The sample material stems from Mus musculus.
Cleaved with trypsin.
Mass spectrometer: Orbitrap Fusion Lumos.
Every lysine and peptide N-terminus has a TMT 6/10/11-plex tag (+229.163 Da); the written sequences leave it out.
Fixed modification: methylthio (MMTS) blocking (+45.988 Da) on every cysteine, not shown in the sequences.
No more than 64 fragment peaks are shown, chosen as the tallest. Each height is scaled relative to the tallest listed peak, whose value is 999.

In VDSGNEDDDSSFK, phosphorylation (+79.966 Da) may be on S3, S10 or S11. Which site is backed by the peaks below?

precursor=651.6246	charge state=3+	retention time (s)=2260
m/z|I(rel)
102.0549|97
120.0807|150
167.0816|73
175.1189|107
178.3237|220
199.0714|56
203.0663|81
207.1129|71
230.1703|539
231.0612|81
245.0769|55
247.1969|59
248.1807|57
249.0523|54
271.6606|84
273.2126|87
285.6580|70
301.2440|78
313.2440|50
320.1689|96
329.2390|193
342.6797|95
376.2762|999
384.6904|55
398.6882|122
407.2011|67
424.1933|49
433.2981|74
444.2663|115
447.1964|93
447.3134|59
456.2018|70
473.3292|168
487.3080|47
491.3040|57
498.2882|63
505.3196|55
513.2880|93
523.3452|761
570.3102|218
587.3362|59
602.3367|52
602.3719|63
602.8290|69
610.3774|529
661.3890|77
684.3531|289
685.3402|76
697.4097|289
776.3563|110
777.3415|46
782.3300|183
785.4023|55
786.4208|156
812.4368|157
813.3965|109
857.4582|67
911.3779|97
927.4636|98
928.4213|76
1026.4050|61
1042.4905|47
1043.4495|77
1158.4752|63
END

y4 at 697.4097, b5 at 782.3300 and y5 at 812.4368 can be explained by S3 but not by S10. y3 at 610.3774, y4 at 697.4097 and b5 at 782.3300 can be explained by S3 but not by S11. With the modification at S3, the peptide reads VDS(ph)GNEDDDSSFK.

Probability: 0.99
Assigned peaks: [(376.2762, "y1"), (523.3452, "y2"), (230.1703, "cleaved tag"), (610.3774, "y3"), (697.4097, "y4"), (684.3531, "b5-H3PO4"), (570.3102, "b4-H3PO4"), (329.2390, "b1"), (782.3300, "b5"), (812.4368, "y5"), (120.0807, "imm(F)"), (444.2663, "b2"), (813.3965, "b6-H3PO4"), (927.4636, "y6"), (102.0549, "imm(E)"), (911.3779, "b6"), (513.2880, "b3-H3PO4"), (203.0663, "internal DS"), (231.0612, "internal DD"), (301.2440, "a1"), (1043.4495, "b8-H3PO4"), (928.4213, "b7-H3PO4"), (1158.4752, "b9-H3PO4"), (1026.4050, "b7"), (245.0769, "internal ED"), (1042.4905, "y7")]